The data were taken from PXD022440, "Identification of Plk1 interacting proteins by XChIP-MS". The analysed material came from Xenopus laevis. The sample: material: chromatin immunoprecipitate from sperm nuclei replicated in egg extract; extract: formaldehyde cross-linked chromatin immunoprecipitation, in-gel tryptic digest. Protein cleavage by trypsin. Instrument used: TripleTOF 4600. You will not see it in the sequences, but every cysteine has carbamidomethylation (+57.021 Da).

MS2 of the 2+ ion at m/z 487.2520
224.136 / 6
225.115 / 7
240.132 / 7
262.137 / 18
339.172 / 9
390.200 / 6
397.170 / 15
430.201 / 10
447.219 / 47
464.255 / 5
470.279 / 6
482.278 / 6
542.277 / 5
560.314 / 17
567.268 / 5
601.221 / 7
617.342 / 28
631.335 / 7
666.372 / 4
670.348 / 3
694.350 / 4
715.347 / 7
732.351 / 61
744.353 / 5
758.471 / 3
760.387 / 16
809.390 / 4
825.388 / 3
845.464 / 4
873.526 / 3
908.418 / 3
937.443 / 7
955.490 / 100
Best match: QLDGLGQDK, almost certain
Precursor error: +1.9 ppm | Matched intensity: 46% | Observed mass: 972.489 Da | Order not fixed by the main ion series: Q1-L2, D3-G4, D8-K9
What each peak is:
224.136  b2-H2O
262.137  y2
339.172  b3-H2O
390.200  y3
397.170  b4-NH3
430.201  y4-NH3
447.219  y4
560.314  y5
567.268  b6-NH3
694.350  b7-H2O
732.351  y7
809.390  b8-H2O